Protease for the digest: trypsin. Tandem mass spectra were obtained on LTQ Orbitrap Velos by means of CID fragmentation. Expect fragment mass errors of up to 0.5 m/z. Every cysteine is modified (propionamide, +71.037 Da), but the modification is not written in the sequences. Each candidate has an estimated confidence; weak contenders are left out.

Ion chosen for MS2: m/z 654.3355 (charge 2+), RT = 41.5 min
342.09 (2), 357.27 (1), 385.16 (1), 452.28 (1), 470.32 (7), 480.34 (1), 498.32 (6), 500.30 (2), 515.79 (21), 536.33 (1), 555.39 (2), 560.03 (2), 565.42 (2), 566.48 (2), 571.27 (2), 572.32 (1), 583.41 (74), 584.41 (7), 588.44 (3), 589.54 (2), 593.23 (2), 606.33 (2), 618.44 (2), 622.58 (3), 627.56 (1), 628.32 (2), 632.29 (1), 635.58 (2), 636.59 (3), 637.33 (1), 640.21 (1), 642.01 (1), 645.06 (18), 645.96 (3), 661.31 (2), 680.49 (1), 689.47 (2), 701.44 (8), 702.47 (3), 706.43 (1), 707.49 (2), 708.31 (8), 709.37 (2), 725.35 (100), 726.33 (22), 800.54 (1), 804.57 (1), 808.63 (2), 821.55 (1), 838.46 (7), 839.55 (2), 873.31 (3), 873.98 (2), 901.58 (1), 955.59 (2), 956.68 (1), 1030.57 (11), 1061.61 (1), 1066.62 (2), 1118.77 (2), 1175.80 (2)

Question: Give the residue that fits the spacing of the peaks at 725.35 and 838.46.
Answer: Delta = 113.11; match: leucine or isoleucine (L/I) (residue mass 113.08).

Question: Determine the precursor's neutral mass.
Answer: The neutral mass is 1306.656 Da, from (m/z − 1.00728) × 2.

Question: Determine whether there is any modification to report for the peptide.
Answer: Yep: oxidation on M8.

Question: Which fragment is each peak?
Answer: 725.35 is y6, 838.46 is y7, 470.32 is b4, 583.41 is b5, 808.63 is b7, 955.59 is b8, 588.44 is b10(2+), 708.31 is y6-17, 565.42 is b5-18, 555.39 is a5, 645.06 is precursor-18(2+), 584.41 is b5 M+1, 709.37 is y6-17 M+1, 726.33 is y6 M+1, 839.55 is y7 M+1, 956.68 is b8 M+1

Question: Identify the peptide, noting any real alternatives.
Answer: LKDLLPQM[Oxidation]YGN
P(correct): 0.99
Alternatives: none close

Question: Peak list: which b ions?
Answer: b4, b5, b7, b8 and b10.

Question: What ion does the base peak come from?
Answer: Ion: y6. m/z: 725.35. Corresponds to the last 6 residues (PQMYGN), charge 1+.

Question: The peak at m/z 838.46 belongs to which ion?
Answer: The peak at m/z 838.46 belongs to y7, i.e. the last 7 residues (LPQMYGN), charge 1+.